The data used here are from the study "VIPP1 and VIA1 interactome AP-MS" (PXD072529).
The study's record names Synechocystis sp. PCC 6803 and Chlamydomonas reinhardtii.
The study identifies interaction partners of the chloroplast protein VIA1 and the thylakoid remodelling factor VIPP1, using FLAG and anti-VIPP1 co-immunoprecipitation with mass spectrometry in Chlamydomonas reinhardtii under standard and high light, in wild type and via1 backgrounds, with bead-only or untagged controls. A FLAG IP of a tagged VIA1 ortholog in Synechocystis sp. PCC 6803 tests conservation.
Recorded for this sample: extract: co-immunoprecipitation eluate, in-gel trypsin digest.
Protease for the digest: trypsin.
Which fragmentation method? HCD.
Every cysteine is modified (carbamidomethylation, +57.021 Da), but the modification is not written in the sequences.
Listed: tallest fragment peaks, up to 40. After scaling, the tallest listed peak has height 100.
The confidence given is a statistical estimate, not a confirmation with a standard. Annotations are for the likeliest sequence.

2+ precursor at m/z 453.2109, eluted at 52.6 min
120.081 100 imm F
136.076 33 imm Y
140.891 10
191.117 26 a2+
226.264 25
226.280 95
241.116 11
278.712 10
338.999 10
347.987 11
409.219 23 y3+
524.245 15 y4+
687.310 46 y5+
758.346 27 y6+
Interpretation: FAYDAYR, secure
Theoretical neutral mass: 904.4079 Da; Precursor mass error: -0.7 ppm; Cleavages seen: 4 of 6; Protein: pyruvate, phosphate dikinase (CHLRE_17g734548v5, A0A2K3CR97); Position in protein: 212-218; Protein's organism: Chlamydomonas reinhardtii; Observed mass: 904.407 Da